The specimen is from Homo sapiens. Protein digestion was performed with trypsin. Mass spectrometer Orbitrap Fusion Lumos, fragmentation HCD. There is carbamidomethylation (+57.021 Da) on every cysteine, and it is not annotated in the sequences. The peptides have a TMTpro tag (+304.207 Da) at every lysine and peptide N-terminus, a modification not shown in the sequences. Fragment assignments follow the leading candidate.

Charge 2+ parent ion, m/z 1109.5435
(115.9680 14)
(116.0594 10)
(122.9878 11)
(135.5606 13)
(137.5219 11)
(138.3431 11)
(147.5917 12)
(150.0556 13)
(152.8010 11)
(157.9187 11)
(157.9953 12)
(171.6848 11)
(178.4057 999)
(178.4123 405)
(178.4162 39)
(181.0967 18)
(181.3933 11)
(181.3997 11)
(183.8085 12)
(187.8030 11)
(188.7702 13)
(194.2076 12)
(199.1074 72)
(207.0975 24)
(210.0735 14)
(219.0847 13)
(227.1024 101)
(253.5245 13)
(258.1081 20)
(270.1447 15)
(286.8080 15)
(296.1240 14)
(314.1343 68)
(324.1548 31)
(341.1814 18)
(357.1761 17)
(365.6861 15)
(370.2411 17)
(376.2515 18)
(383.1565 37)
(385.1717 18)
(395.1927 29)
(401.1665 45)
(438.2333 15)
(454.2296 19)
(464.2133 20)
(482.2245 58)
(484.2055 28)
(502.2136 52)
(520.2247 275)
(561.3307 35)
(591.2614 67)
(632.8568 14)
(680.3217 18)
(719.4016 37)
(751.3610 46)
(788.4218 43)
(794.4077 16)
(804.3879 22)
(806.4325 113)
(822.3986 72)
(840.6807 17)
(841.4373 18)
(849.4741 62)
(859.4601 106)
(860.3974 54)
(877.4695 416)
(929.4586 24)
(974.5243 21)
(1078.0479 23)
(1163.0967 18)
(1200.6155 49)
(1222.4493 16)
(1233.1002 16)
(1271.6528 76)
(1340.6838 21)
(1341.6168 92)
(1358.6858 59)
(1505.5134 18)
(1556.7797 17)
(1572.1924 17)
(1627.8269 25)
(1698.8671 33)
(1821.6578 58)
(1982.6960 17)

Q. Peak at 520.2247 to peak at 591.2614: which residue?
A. The spacing comes out at 71.0367. That corresponds to alanine (A), residue mass 71.0371.

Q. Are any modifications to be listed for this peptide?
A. No modification to report.

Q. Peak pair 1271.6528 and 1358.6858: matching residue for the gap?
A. The interval measures 87.0330 and matches serine (S), residue mass 87.0320.

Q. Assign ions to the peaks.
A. 207.0975: y2 | 520.2247: y5 | 591.2614: y6 | 860.3974: y9 | 1341.6168: y14 | 376.2515: b1 | 561.3307: b3 | 719.4016: b5 | 806.4325: b6 | 877.4695: b7 | 974.5243: b8 | 1200.6155: b10 | 1271.6528: b11 | 1358.6858: b12 | 1556.7797: b14 | 1627.8269: b15 | 1698.8671: b16 | 502.2136: y5-H2O | 788.4218: b6-H2O | 859.4601: b7-H2O | 1340.6838: b12-H2O | 849.4741: a7 | 270.1447: int(PTA) | 296.1240: int(PES-H2O) | 314.1343: int(PES) | 324.1548: int(PPE) | 341.1814: int(PTAA) | 357.1761: int(TSAP) | 385.1717: int(PEAS) | 395.1927: int(APPE) | 401.1665: int(PESS) | 438.2333: int(PTAAP) | 482.2245: int(PPEAS)

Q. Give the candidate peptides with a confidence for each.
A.
  AGQGTSAPPEASPTAAPESST: 0.99

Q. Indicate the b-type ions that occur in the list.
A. b1, b3, b5, b6, b7, b8, b10, b11, b12, b14, b15 and b16.

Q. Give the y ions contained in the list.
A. y2, y5, y6, y9 and y14.